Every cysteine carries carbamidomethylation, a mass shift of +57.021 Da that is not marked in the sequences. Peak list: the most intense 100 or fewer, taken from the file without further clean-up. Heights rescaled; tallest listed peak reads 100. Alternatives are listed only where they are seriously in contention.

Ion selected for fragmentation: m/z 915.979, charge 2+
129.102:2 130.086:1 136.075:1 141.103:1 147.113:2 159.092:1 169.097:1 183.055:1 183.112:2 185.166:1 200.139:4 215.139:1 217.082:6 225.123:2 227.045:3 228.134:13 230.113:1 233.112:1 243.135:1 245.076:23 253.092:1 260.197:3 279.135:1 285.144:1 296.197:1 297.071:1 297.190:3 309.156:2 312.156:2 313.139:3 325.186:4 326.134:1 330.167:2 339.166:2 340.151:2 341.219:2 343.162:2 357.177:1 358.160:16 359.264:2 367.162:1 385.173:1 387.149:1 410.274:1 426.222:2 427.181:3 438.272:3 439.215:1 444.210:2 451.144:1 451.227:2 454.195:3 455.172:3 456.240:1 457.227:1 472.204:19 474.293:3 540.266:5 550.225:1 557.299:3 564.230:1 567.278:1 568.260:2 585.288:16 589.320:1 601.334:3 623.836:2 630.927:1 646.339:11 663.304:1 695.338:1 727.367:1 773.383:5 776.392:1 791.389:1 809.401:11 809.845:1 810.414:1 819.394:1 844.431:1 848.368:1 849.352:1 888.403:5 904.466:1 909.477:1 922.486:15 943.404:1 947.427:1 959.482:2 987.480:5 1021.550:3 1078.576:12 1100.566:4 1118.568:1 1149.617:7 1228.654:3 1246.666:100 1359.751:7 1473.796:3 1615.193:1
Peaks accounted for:
147.113: y1
260.197: y2
359.264: y3
474.293: y4
589.320: y5
646.339: y6
809.401: y7
922.486: y8
1021.550: y9
1078.576: y10
1149.617: y11
1246.666: y12
623.836: y12 2+
1359.751: y13
1473.796: y14
245.076: b2
358.160: b3
472.204: b4
585.288: b5
129.102: y1-H2O
130.086: y1-NH3
791.389: y7-H2O
1228.654: y12-H2O
340.151: b3-H2O
454.195: b4-H2O
455.172: b4-NH3
567.278: b5-H2O
568.260: b5-NH3
217.082: a2
330.167: a3
444.210: a4
141.103: int(PA-CO)
169.097: int(PA)
200.139: int(LN-CO)
215.139: int(EL-CO)
225.123: int(EL-H2O)
228.134: int(LN)
243.135: int(EL)
325.186: int(NLP)
339.166: int(ELN-H2O)
341.219: int(LNL)
357.177: int(ELN)
387.149: int(GDDV)
438.272: int(LNLP)
451.144: int(YGDD)
601.334: int(PAGVLY)
136.075: Imm-Y
Shortlist:
1) DELNLPAGVLYGDDVLK | 99%
Explained intensity: 80%
Cleavages seen: 15 of 16
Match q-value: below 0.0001
Residues whose order the peaks leave open: D1-E2

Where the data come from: In terms of species, the sample is from Sordaria macrospora. Sample conditions: strain: R19027 (wild type); genotype: wild type; genome: PRJNA391581; material: mycelium; time: 7 days; medium: BMM liquid medium; method: trypsin digestion, pH 8. Enzyme: trypsin.